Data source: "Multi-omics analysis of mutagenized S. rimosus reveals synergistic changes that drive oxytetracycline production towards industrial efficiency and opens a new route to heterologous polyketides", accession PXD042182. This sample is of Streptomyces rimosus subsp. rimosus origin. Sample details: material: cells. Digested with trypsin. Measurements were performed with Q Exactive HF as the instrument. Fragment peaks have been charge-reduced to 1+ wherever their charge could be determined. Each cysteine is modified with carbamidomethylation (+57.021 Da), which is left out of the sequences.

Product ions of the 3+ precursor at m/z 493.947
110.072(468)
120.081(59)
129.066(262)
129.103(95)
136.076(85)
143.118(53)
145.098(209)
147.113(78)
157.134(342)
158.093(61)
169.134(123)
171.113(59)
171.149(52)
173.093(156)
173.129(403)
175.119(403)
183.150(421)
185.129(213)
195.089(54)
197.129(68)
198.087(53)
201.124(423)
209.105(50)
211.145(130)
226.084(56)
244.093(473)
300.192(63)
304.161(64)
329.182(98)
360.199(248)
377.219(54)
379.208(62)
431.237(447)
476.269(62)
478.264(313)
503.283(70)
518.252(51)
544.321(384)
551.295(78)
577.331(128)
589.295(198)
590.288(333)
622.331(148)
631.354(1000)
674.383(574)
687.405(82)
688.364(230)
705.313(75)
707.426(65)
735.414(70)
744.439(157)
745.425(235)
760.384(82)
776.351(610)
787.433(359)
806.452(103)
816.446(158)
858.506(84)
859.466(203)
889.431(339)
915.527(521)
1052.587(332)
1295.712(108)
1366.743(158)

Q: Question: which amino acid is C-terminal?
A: Residue: arginine (R).

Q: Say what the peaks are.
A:
175.119: y1 +R
377.219: y3 +TT
478.264: y4 +T
577.331: y5 +V
674.383: y6 +P
745.425: y7 +A
858.506: y8 +L
915.527: y9 +G
1052.587: y10 +H
1295.712: y13 +ATA
1366.743: y14 +A
185.129: b2 +LA
622.331: b7
735.414: b8 +L
806.452: b9 +A
158.093: y1-NH3
329.182: y6-NH3++
157.134: a2
707.426: a8
379.208: int. AHGL
110.072: Imm-H

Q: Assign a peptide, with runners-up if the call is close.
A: LAATAHGLAPVTTTR, 99%